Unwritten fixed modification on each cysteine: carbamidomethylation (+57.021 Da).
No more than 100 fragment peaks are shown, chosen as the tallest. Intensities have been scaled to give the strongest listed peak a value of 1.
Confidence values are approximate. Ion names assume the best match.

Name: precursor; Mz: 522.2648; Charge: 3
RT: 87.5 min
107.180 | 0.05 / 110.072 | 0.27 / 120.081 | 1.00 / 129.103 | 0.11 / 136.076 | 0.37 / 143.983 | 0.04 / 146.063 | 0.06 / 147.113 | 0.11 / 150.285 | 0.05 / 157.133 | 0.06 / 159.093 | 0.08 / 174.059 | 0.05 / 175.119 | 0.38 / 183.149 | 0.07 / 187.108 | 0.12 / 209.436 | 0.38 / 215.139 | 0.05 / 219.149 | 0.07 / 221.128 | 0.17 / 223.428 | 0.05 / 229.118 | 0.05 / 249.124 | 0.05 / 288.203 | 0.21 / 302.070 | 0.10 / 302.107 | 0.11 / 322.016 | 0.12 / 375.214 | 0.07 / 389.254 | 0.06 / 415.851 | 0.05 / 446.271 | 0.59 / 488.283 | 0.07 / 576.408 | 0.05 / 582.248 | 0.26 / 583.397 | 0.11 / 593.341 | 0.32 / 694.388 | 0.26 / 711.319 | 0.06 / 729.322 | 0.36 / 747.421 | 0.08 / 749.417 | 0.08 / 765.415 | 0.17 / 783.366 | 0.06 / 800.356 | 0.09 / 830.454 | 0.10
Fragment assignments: 175.12 y1 +R, 389.25 y3 +IT, 446.27 y4 +G, 593.34 y5 +F, 694.39 y6 +T, 582.25 b5, 729.32 b6 +F, 800.36 b7 +A, 747.42 y7-H2O, 215.14 TI internal, 221.13 TF-CO internal, 229.12 ID internal, 249.12 TF internal, 110.07 Imm-H, 120.08 Imm-F
Sequence: HTIDDFAATFGITR [almost certain]
Molecular formula: C70H105N19O22
Mass error: +2.8 ppm
Matched intensity: 57%
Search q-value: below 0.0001
Neutral mass: 1563.773 Da

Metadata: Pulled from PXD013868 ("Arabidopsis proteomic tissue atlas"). The sample material stems from Arabidopsis thaliana. Sample details: strain: Columbia-0; genotype: wild type. The peptides result from digestion with trypsin. Tandem mass spectra were obtained on Q Exactive HF by means of HCD fragmentation.